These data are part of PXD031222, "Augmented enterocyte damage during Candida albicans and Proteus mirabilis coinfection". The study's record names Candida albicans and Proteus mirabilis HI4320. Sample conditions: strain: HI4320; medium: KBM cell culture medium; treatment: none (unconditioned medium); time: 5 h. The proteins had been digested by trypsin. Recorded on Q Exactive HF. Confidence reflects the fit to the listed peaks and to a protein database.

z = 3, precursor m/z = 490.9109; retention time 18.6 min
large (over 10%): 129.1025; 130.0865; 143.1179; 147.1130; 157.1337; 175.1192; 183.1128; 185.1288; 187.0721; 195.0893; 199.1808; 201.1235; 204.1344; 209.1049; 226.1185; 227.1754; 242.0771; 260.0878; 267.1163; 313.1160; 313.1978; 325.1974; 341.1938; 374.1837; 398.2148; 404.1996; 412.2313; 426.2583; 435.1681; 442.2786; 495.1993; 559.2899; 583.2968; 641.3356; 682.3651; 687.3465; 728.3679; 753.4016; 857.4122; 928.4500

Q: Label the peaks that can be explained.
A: {"y1 +K": 147.11, "y2 +G": 204.13, "y3 +H": 341.19, "y4 +A": 412.23, "y6 +TQ": 641.34, "y7 +S": 728.37, "y8 +E": 857.41, "y9 +A": 928.45, "b2 +LA": 185.13, "y1-H2O": 129.10, "y1-NH3": 130.09, "a2": 157.13, "int(DGS-H2O)": 242.08, "int(DGS)": 260.09}

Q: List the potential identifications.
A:
* LADGSVAESTQAHGK - near certain, 99%

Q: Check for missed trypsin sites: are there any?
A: None present.